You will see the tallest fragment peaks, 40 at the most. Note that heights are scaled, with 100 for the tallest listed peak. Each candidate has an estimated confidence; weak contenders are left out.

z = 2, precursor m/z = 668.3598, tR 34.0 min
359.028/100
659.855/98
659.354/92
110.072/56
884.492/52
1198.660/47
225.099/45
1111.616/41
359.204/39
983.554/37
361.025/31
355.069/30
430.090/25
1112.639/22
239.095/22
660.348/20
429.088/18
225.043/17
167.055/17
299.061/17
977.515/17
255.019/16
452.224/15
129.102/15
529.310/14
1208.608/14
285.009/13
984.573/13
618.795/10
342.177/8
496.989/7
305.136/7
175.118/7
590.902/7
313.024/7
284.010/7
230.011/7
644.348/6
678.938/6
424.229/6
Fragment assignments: 175.118 = y1 +R; 359.204 = y3 +PS; 529.310 = y5 +GI; 884.492 = y9; 983.554 = y10 +V; 1111.616 = y11 +Q; 1198.660 = y12 +S; 225.099 = b2 +HS; 452.224 = b4 +QV; 977.515 = b10; 342.177 = y3-NH3; 424.229 = a4; 659.354 = precursor-H2O++; 659.855 = precursor-NH3++; 110.072 = H immonium
Potential peptides:
1. HSQVGQGIGIPSR (0.99)
Mods: none
Elemental formula: C56H94N20O18
Precursor error: -0.3 ppm
Cleavages seen: 7 of 12
From protein: CCR4-NOT transcription complex subunit 2 (CNOT2, Q9NZN8)
Residues: 142-154
Taxon: Homo sapiens
Precursor neutral mass: 1334.705 Da

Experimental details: The origin of the sample is Homo sapiens. Fragmentation = HCD.